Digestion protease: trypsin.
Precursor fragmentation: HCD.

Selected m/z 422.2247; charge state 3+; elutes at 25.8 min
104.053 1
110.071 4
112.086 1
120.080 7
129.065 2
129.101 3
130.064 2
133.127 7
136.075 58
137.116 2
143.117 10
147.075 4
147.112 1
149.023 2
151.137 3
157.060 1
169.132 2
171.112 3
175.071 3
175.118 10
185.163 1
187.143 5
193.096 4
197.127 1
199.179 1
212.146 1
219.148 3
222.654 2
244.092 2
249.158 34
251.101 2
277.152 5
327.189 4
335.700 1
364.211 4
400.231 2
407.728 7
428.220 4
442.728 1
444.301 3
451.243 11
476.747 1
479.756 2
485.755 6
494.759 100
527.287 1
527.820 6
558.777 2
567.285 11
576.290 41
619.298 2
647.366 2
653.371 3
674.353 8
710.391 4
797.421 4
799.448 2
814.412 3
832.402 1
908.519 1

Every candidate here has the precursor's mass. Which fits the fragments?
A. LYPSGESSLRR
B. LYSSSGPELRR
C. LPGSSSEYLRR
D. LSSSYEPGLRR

B fits best. Matched b and y ions per candidate: 6 for A, 10 for B, 4 for C and 5 for D.

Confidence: confident
Fragment annotation: 112.086 -> imm R-NH3, 136.075 -> imm Y, 147.075 -> int. SS-CO, 157.060 -> int. SS-H2O, 175.071 -> int. SS, 175.118 -> y1, 222.654 -> y3++, 249.158 -> a2, 251.101 -> int. YS, 277.152 -> b2, 327.189 -> y5-NH3++, 335.700 -> y5++, 364.211 -> y6++, 407.728 -> y7++, 442.728 -> y8-NH3++, 444.301 -> y3, 451.243 -> y8++, 485.755 -> y9-H2O++, 494.759 -> y9++, 567.285 -> y10-H2O++, 576.290 -> y10++, 653.371 -> y5-NH3, 710.391 -> y6-NH3, 797.421 -> y7-NH3